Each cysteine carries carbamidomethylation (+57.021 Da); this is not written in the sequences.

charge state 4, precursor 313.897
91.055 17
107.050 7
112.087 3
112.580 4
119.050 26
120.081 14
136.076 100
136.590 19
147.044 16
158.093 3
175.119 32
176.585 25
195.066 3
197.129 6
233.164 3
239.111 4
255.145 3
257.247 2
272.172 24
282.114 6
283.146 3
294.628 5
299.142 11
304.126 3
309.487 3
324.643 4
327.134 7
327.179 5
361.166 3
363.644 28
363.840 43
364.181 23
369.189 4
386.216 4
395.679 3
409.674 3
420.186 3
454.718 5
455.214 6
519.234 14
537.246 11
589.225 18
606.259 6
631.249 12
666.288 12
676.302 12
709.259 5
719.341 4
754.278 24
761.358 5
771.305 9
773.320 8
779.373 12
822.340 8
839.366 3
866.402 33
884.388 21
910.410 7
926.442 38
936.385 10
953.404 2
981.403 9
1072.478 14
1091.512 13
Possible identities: {"YYFIEINPR + a calcium ion in place of two protons (+37.947 Da) (site open)": "90%"}
Protein match: Pyruvate carboxylase (SMACR_05967, A0A8S8ZUM7)
Assignments: 175.119 [y1], 272.172 [y2], 136.590 [y2^2], 386.216 [y3], 666.288 [y5], 779.373 [y6], 926.442 [y7], 327.134 [b2], 754.278 [b5], 981.403 [b7], 158.093 [y1-NH3], 255.145 [y2-NH3], 369.189 [y3-NH3], 324.643 [y5-H2O^2], 761.358 [y6-H2O], 454.718 [y7-H2O^2], 455.214 [y7-NH3^2], 1072.478 [y8-NH3], 299.142 [a2], 953.404 [a7], 112.087 [imm(R-NH3)], 120.081 [imm(F)], 136.076 [imm(Y)]

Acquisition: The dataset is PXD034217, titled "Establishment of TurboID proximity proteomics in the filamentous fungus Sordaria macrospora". The sample derives from Sordaria macrospora. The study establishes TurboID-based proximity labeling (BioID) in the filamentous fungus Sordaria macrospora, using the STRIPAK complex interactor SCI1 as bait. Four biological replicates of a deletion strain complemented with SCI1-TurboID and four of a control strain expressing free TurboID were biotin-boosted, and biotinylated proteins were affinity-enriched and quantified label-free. The sample: material: mycelium; medium: Sordaria Westergaard's medium with 50 nM biotin and 40 mg/L arginine; time: 4 days growth; treatment: biotin boost 10 µM, 30 min; extract: biotin affinity purification (Strep-Tactin). Cleavage enzyme: trypsin. For these measurements the instrument was Q Exactive HF. Fragment peaks have been charge-reduced to 1+ wherever their charge could be determined.